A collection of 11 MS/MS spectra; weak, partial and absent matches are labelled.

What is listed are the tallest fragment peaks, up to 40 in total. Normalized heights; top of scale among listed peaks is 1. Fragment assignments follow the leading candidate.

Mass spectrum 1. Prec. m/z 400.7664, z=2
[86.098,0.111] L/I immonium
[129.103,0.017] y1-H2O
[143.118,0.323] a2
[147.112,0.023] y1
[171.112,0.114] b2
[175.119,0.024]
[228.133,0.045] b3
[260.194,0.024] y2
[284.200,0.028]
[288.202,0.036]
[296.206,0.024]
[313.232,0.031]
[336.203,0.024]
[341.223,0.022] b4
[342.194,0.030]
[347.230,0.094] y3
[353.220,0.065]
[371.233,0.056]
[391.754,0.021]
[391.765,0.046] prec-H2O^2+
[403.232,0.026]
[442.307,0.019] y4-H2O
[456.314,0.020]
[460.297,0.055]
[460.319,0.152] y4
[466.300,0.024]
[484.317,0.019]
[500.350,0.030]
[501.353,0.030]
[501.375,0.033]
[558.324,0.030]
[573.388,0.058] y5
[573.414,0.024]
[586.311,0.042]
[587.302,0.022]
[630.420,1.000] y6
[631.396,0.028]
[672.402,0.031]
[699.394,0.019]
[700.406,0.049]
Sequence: GLGILSLK - good, 90%
Mods: none
Chemical formula: C37H69N9O10
Precursor mass error: +1.9 ppm
Bonds covered: 6 of 7
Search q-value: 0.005
Source protein: Stalled ribosome sensor GCN1 (GCN1, Q92616)
Position in protein: 1407-1414
Order taken from the database: G1-L2

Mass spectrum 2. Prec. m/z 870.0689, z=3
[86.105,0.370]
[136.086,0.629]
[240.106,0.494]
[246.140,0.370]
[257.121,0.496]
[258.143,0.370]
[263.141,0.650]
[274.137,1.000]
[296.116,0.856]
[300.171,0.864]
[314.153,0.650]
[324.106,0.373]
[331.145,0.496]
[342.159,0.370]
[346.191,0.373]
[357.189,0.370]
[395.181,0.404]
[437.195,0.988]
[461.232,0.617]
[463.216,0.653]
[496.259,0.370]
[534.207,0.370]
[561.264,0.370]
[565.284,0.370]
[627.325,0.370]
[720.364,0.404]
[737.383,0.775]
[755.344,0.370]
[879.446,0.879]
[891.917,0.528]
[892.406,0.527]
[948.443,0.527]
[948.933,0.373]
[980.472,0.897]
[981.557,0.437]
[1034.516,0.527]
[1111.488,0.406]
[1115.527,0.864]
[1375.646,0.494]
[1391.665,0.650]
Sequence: unidentified

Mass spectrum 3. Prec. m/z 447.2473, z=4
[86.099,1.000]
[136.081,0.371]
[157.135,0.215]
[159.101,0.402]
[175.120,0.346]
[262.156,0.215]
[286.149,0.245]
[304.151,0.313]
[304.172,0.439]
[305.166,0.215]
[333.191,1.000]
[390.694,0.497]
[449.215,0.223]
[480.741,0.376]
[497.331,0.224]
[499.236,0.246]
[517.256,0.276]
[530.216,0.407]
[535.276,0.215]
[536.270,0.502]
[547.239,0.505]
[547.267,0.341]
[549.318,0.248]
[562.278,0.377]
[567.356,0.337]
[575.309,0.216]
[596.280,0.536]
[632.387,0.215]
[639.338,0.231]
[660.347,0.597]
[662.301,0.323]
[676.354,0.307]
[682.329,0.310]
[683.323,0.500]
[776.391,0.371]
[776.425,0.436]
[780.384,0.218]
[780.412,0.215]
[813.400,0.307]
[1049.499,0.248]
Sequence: no peptide assigned

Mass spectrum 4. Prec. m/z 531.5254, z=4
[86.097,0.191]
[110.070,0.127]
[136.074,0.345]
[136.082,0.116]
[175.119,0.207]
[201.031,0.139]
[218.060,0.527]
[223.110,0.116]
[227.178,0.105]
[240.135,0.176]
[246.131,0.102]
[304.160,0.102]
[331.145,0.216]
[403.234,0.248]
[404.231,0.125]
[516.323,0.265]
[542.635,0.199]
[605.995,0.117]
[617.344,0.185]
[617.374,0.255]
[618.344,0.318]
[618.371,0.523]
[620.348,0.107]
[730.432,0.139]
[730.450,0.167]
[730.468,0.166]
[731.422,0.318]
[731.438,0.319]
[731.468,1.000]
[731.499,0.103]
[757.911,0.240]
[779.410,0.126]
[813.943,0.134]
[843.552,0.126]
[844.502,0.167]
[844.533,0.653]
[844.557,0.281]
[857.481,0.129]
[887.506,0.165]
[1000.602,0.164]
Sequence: no peptide assigned

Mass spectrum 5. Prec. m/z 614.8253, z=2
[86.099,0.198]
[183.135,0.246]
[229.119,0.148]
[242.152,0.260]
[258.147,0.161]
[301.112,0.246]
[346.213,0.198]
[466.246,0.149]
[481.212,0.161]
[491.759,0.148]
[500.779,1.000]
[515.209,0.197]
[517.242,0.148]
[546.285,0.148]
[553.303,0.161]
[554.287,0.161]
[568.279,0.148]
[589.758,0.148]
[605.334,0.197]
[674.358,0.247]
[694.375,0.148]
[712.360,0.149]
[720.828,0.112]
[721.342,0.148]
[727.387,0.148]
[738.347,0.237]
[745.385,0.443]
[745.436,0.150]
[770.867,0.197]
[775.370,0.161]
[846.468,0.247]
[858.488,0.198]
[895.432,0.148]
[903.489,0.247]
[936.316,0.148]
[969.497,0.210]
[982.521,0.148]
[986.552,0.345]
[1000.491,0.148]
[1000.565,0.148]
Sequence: unknown

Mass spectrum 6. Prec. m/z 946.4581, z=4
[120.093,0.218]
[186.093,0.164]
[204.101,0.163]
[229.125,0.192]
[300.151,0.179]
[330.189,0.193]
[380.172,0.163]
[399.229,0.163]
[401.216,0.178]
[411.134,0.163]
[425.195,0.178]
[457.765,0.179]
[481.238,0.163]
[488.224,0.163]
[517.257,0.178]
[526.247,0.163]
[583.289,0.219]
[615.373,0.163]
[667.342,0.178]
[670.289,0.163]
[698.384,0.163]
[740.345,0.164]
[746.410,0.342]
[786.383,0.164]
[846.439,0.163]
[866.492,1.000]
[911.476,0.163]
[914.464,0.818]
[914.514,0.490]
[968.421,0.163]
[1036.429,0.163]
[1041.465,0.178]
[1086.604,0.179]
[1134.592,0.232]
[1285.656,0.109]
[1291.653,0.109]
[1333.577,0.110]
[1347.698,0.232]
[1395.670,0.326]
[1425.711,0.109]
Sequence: none found

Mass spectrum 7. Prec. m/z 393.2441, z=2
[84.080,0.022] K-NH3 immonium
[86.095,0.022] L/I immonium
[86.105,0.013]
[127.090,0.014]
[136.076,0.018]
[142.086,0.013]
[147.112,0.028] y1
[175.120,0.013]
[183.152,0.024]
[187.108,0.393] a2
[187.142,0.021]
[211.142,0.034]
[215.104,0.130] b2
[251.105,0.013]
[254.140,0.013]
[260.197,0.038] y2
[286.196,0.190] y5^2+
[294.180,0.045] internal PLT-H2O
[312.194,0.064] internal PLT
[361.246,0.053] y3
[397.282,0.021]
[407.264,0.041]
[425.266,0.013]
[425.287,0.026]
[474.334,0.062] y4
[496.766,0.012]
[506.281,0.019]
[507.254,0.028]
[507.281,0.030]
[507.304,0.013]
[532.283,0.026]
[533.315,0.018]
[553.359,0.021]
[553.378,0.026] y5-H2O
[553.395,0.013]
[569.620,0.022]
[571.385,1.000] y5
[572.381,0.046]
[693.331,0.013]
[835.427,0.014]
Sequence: DVPLTIK - good, 85%; else something unlisted - speculative, 15%
Mods: none
Chemical formula: C36H64N8O11
Precursor mass error: +5.3 ppm
Bonds covered: 5 of 6
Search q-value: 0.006
Source protein: Lysosomal acid glucosylceramidase (GBA1, P04062)
Position in protein: 506-512
Order taken from the database: D1-V2

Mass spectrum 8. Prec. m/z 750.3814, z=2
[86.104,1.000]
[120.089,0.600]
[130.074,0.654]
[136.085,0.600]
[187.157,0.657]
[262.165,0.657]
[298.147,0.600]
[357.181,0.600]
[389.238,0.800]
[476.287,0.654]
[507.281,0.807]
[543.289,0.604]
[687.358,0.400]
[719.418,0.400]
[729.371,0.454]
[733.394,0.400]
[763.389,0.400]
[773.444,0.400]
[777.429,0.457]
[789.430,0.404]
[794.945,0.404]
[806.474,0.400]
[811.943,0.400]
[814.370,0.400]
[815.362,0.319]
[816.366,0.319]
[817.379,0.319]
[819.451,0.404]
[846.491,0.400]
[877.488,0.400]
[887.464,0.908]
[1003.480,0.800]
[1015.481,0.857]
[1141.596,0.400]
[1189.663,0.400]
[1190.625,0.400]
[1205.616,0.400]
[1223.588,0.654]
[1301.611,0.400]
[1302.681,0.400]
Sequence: no reliable match

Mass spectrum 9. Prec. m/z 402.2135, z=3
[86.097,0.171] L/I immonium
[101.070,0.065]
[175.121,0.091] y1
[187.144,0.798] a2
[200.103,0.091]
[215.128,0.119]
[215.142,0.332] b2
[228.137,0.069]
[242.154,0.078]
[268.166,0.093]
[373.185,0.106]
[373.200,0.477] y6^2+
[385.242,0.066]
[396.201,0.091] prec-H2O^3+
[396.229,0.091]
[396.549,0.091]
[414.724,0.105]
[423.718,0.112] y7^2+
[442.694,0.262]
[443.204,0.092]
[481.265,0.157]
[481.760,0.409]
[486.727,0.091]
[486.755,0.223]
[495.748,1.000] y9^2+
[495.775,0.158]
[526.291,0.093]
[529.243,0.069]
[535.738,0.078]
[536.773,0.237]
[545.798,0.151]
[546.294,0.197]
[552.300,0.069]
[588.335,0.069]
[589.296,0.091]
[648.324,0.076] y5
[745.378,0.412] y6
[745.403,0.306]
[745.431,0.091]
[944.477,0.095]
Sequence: TLSGTPEESKR - fair, 65%; else something unlisted - speculative, 35%

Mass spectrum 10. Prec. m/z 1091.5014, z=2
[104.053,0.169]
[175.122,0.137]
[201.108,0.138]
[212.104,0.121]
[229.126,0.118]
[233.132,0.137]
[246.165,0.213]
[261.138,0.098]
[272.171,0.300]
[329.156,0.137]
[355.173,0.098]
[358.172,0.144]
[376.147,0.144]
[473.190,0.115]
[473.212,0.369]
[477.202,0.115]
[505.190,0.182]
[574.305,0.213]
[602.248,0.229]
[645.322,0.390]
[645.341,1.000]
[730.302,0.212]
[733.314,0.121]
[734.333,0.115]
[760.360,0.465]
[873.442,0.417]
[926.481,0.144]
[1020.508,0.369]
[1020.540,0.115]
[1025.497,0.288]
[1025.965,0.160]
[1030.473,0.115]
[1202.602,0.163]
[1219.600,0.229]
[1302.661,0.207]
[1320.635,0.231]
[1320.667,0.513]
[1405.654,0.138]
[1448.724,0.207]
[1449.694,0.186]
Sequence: unidentified

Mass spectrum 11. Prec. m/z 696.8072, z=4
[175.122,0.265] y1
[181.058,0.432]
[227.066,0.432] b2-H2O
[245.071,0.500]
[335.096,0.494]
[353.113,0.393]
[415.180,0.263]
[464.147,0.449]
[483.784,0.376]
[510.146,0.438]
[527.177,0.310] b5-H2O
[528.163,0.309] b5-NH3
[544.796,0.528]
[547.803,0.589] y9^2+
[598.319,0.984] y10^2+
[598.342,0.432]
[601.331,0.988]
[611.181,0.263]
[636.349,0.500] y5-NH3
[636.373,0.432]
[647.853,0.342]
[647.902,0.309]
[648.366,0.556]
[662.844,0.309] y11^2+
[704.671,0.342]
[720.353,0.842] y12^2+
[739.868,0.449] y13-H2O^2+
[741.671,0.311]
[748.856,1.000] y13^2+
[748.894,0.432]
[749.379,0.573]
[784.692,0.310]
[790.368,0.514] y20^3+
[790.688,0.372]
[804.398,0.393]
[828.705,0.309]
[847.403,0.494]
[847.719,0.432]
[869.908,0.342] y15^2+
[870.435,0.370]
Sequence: EDGNEEDKENQGDETQGQQPPQRR - good, 90%
Mods: none
Chemical formula: C108H170N38O49
Precursor mass error: +0.6 ppm
Bonds covered: 8 of 23
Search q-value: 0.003
Source protein: Y-box-binding protein 1 (YBX1, P67809)
Position in protein: 257-280
Order taken from the database: E1-N4, E5-E9, N10-Q11, Q16-R23

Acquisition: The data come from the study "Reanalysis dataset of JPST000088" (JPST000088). The sample derives from Homo sapiens. Protease used: trypsin. The measurements were made on TripleTOF 5600.